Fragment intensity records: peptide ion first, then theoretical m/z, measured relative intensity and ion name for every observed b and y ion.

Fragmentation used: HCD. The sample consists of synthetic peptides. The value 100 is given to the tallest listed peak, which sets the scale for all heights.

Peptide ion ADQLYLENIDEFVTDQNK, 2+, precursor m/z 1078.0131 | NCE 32
147.113	5	y1
187.071	16	b2
261.156	14	y2
315.130	100	b3
389.214	17	y3
428.214	48	b4
504.241	26	y4
591.277	30	b5
605.289	77	y5
704.357	39	y6
704.361	39	b6
833.404	8	b7
851.426	25	y7
947.447	5	b8
980.468	21	y8
1060.531	12	b9
1095.495	45	y9
1208.579	14	y10
1322.622	32	y11
1451.665	36	y12
1451.669	36	b12
1564.749	31	y13
1727.812	17	y14

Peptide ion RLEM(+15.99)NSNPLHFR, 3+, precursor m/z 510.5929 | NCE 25
175.119	9	y1
230.127	9	y3++
270.192	2	b2
273.639	2	b4++
286.669	1	y4++
322.187	12	y2
330.660	12	b5++
335.195	64	y5++
374.176	20	b6++
392.217	6	y6++
399.235	10	b3
431.198	12	b7++
435.733	6	y7++
459.246	52	y3
479.724	5	b8++
546.270	15	b4
566.272	2	y9++
572.330	16	y4
604.796	5	b10++
660.313	22	b5
669.383	100	y5
678.330	2	b11++
687.335	1	y11++
747.345	13	b6
783.426	14	y6
861.388	46	b7
870.458	3	y7
1071.525	2	b9

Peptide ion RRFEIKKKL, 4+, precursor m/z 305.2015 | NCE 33
132.102	7	y1
157.108	25	b2++
230.643	11	b3++
260.197	19	y2
295.164	100	b4++
313.210	5	b2
320.203	6	b7+++
351.706	5	b5++
362.901	3	b8+++
388.292	8	y3
415.753	25	b6++
460.278	4	b3
479.801	9	b7++
516.387	5	y4
589.320	5	b4
702.405	6	b5
830.500	4	b6

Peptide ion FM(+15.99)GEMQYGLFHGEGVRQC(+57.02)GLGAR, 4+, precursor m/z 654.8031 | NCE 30
175.119	10	y1
295.111	27	b2
352.133	9	b3
466.234	18	y13+++
481.175	9	b4
515.256	11	y14+++
537.285	11	y10++
571.958	16	y16+++
626.313	29	y17+++
630.317	51	y12++
668.999	17	y18+++
698.847	44	y13++
712.679	41	y19+++
772.381	39	y14++
774.700	100	y21+++
823.712	12	y22+++
828.923	6	y15++
857.434	69	y16++
938.965	52	y17++
1002.995	19	y18++

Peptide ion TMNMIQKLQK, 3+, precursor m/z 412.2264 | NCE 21
147.113	11	y1
233.095	7	b2
444.770	8	y7++
501.792	100	y8++
516.350	2	y4
567.312	44	y9++
644.409	10	y5
757.493	8	y6

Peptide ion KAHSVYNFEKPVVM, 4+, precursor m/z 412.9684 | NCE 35
150.058	100	y1
200.139	3	b2
212.619	2	b4++
249.127	7	y2
262.153	4	b5++
287.175	3	y5++
337.198	9	b3
343.685	9	b6++
400.706	10	b7++
424.230	6	b4
425.231	1	y7++
434.559	4	b11+++
445.248	1	y4
467.582	1	b12+++
474.240	5	b8++
523.299	13	b5
538.762	4	b9++
573.343	5	y5
602.809	2	b10++
651.336	4	b11++
686.362	6	b6
700.870	3	b12++
702.385	1	y6
800.405	6	b7
947.473	3	b8
1076.516	6	b9
1204.611	1	b10

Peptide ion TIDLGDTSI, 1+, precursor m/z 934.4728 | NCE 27
215.139	22	b2
219.134	8	y2
320.182	8	y3
330.166	100	b3
435.209	3	y4
443.250	16	b4
492.230	9	y5
500.271	10	b5
605.314	20	y6
615.298	23	b6
716.346	26	b7
720.341	13	y7
803.378	11	b8

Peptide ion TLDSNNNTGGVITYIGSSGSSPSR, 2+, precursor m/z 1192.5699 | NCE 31
175.119	5	y1
359.204	18	y3
446.236	11	y4
533.268	5	y5
590.289	11	y6
677.321	15	y7
764.353	13	y8
821.375	100	y9
860.374	8	b8
934.459	48	y10
1085.504	6	y22++
1097.522	84	y11
1524.765	20	y16

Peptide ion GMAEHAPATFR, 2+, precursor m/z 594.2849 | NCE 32
175.119	9	y1
189.069	16	b2
260.106	13	b3
322.187	2	y2
389.149	2	b4
400.214	31	y7++
423.235	2	y3
464.735	6	y8++
494.272	2	y4
500.254	15	y9++
526.208	18	b5
565.774	4	y10++
591.325	100	y5
597.245	24	b6
662.362	60	y6
765.335	1	b8
799.421	37	y7
866.383	1	b9
928.464	10	y8
999.501	9	y9
1013.451	1	b10

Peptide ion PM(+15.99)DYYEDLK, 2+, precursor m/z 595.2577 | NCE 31
147.113	48	y1
245.095	38	b2
260.197	100	y2
360.122	27	b3
375.224	17	y3
504.266	10	y4
523.186	19	b4
546.731	3	y8++
667.330	22	y5
686.249	18	b5
815.292	12	b6
830.393	25	y6
930.319	50	b7
945.420	67	y7
1043.403	2	b8
1092.455	32	y8

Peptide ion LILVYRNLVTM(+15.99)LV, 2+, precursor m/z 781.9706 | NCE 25
118.086	1	y1
227.175	35	b2
231.170	21	y2
340.259	26	b3
378.206	22	y3
439.328	9	b4
479.253	52	y4
493.313	7	b8++
542.847	10	b9++
578.322	8	y5
593.371	16	b10++
602.391	1	b5
666.889	28	b11++
668.886	3	y11++
691.406	2	y6
723.431	9	b12++
758.492	8	b6
805.449	2	y7
872.535	4	b7
961.550	7	y8
985.619	29	b8
1084.688	100	b9
1124.613	21	y9
1185.735	24	b10
1223.682	14	y10
1332.771	22	b11
1336.766	17	y11

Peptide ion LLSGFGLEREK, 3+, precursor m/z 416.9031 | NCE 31
147.113	6	y1
227.175	11	b2
276.155	1	y2
314.207	1	b3
337.695	3	y5++
366.206	13	y6++
432.257	12	y3
439.740	27	y7++
468.251	16	y8++
511.767	36	y9++
561.299	29	y4
568.309	6	y10++
674.383	20	y5
731.405	100	y6
878.473	14	y7
935.495	15	y8
1022.527	10	y9

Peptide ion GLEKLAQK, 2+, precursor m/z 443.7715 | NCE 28
147.113	93	y1
171.113	100	b2
271.171	30	b5++
346.208	15	y3
358.719	37	y6++
415.261	17	y7++
459.293	34	y4
541.334	17	b5
587.388	32	y5
612.372	20	b6
716.430	76	y6
740.430	29	b7

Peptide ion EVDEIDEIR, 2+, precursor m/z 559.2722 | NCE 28
175.119	17	y1
229.118	20	b2
266.640	1	y4++
288.203	30	y2
323.182	2	y5++
344.145	6	b3
387.703	1	y6++
417.246	24	y3
445.217	3	y7++
473.188	7	b4
494.751	1	y8++
532.273	100	y4
586.272	1	b5
645.357	56	y5
701.299	1	b6
774.399	20	y6
830.341	1	b7
889.426	71	y7
988.495	2	y8